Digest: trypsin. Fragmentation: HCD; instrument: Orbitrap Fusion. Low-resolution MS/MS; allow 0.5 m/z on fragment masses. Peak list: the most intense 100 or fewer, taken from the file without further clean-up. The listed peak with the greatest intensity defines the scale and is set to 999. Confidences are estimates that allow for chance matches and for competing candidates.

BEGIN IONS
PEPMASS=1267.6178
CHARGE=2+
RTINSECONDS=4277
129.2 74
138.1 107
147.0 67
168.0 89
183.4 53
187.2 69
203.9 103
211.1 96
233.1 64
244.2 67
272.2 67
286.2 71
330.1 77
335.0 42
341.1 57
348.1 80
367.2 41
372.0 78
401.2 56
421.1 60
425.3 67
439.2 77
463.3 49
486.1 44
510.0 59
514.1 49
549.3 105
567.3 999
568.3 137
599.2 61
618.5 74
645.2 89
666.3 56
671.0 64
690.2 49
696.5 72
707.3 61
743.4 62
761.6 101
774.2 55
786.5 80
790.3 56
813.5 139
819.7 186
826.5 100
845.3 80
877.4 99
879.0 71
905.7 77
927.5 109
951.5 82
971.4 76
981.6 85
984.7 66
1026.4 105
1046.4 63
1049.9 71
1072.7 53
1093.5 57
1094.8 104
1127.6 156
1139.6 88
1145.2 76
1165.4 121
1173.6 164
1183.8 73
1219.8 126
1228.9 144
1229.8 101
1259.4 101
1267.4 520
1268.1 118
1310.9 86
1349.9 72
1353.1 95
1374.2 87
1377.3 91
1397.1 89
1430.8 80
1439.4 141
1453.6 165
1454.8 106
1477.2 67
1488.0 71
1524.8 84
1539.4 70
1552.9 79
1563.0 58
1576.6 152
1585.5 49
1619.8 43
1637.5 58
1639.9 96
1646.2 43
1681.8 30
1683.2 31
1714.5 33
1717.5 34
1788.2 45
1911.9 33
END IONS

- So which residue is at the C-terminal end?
  The residue is lysine (K).

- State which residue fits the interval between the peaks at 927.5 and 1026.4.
  The step is 98.9; valine (V) has residue mass 99.1 and matches it.

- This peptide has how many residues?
  24 residues long.

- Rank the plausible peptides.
  TSPYSSNGTSVYYTVTSGDPPLLK (99%)

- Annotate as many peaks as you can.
  129.2,y1-18
147.0,y1
286.2,b3
421.1,a4
549.3,y5-18
567.3,y5
568.3,y5 iso1
826.5,y8
877.4,b9-18
927.5,y9
1026.4,y10
1127.6,y11
1173.6,y22^2+
1453.6,y13
1454.8,y13 iso1
1552.9,y14
1639.9,y15
1911.9,y18

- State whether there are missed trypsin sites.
  None present.

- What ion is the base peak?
  What appears at m/z 567.3 is y5, namely the last 5 residues (PPLLK), charge 1+.

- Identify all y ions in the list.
  y1, y5, y8, y9, y10, y11, y13, y14, y15, y18 and y22.

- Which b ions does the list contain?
  b3.